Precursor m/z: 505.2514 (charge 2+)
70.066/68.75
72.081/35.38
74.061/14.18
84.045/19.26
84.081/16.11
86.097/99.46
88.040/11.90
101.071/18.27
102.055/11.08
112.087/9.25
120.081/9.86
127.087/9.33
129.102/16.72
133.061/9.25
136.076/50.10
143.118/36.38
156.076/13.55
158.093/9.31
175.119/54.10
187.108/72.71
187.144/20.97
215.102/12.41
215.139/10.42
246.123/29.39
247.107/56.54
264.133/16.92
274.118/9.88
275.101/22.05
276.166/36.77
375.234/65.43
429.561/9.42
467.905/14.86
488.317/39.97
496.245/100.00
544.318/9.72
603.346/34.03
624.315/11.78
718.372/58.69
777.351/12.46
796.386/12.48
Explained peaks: [(72.081, "imm V"), (74.061, "imm T"), (84.045, "imm Q-NH3"), (86.097, "imm L/I"), (88.040, "imm D"), (101.071, "a1"), (112.087, "imm R-NH3"), (136.076, "imm Y"), (158.093, "y1-NH3"), (175.119, "y1"), (264.133, "a2"), (274.118, "b2-H2O"), (275.101, "b2-NH3"), (276.166, "y2"), (375.234, "y3"), (488.317, "y4"), (496.245, "p-H2O++"), (603.346, "y5"), (718.372, "y6")]
ID: QYDDIVTR (99%)
Modified residues: none
Precursor mass error: +0.6 ppm
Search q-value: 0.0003
Observed mass: 1008.488 Da
Residues the ladder does not order: Q1-Y2

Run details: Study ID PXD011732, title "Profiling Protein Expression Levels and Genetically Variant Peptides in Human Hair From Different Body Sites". This one is from Homo sapiens. The enzyme used for digestion was trypsin. Fragmentation was carried out by HCD, with Q Exactive as the instrument.